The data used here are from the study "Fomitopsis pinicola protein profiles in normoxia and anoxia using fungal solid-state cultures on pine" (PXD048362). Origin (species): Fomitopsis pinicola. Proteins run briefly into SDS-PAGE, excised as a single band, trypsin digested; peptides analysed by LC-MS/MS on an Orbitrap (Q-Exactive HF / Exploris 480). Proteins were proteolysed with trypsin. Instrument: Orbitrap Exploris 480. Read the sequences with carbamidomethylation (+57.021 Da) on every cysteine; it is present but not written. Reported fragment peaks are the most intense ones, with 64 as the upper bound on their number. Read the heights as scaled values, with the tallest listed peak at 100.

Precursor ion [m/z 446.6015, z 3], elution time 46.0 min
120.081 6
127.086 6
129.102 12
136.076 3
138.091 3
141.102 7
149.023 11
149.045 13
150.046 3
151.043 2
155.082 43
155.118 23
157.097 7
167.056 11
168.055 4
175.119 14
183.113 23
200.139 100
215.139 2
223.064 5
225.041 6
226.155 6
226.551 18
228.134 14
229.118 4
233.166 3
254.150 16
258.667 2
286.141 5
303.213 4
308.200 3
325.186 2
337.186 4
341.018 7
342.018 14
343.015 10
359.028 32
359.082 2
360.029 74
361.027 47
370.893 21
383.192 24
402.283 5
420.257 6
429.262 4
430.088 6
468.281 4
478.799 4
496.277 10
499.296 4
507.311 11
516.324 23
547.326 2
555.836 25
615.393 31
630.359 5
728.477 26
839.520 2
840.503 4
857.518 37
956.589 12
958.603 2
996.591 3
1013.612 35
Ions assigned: 200.139 -> a2, 155.082 -> internal PG, 857.518 -> y7, 1013.612 -> y9, 615.393 -> y5, 728.477 -> y6, 555.836 -> y10(2+), 383.192 -> internal PGVE, 516.324 -> y4, 370.893 -> y10(3+), 254.150 -> internal PGV, 175.119 -> y1, 228.134 -> b2, 129.102 -> internal GV-CO, 956.589 -> y8, 507.311 -> y9(2+), 496.277 -> internal PGVEI, 157.097 -> internal GV, 127.086 -> internal PG-CO, 420.257 -> y7-H2O(2+), 402.283 -> y3, 286.141 -> internal GVE, 478.799 -> y8(2+), 303.213 -> y2, 840.503 -> y7-NH3, 499.296 -> y4-NH3, 229.118 -> internal VE, 429.262 -> y7(2+), 996.591 -> y9-NH3, 308.200 -> y5(2+), 547.326 -> y10-NH3(2+), 258.667 -> y4(2+), 325.186 -> b3
Best match: NLPGVEIVNVKR (confidence 0.99)
Chemical formula: C59H104N18O17; Matched intensity: 59%; Cleavages seen: 10 of 11; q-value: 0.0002; Residues the ladder does not order: N1-L2